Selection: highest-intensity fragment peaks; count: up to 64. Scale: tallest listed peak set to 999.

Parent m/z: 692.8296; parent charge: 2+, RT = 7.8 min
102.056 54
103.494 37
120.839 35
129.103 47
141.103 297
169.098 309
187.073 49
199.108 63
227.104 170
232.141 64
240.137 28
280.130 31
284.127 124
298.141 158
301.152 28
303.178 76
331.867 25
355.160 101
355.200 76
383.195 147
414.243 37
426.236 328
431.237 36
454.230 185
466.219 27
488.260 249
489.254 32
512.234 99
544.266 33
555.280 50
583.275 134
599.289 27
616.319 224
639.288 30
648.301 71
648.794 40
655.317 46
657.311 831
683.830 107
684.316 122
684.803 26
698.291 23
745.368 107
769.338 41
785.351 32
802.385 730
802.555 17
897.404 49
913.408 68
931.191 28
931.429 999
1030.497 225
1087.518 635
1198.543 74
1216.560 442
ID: APEGVEGEQGQARG 0.99
Formula: C55H89N19O23 | Monoisotopic mass: 1383.6379 Da | Source protein: tRNA nucleotidyltransferase (C3Y92_12900, A0A4P6HM30) | Location: 378-391 | Neutral mass: 1383.645 Da | Order not shown by the fragments: none
Annotation: 232.141 y2; 303.178 y3; 431.237 y4; 488.260 y5; 616.319 y6; 745.368 y7; 802.385 y8; 931.429 y9; 466.219 y9^2; 1030.497 y10; 1087.518 y11; 544.266 y11^2; 1216.560 y12; 657.311 y13^2; 169.098 b2; 298.141 b3; 355.160 b4; 454.230 b5; 583.275 b6; 769.338 b8; 897.404 b9; 655.317 b13^2; 599.289 y6-NH3; 785.351 y8-NH3; 913.408 y9-H2O; 1198.543 y12-H2O; 648.301 y13-H2O^2; 648.794 y13-NH3^2; 280.130 b3-H2O; 141.103 a2; 426.236 a5; 555.280 a6; 683.830 prec-H2O^2; 684.316 prec-NH3^2; 187.073 internal-EG; 199.108 internal-PE-CO; 227.104 internal-PE; 284.127 internal-PEG; 383.195 internal-PEGV; 512.234 internal-PEGVE; 102.056 imm E

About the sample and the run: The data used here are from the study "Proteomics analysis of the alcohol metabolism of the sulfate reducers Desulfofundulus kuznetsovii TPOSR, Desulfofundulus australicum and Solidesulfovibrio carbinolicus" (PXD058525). Sample conditions: material: cells; genotype: wild type; treatment: electron donor: ethanol; dose: 20 mM; medium: sulfate basal medium with cobalt and vitamin B12; time: mid-exponential phase. Digestion was done with trypsin. The instrument in this experiment was Orbitrap Exploris 480; ions were fragmented by HCD.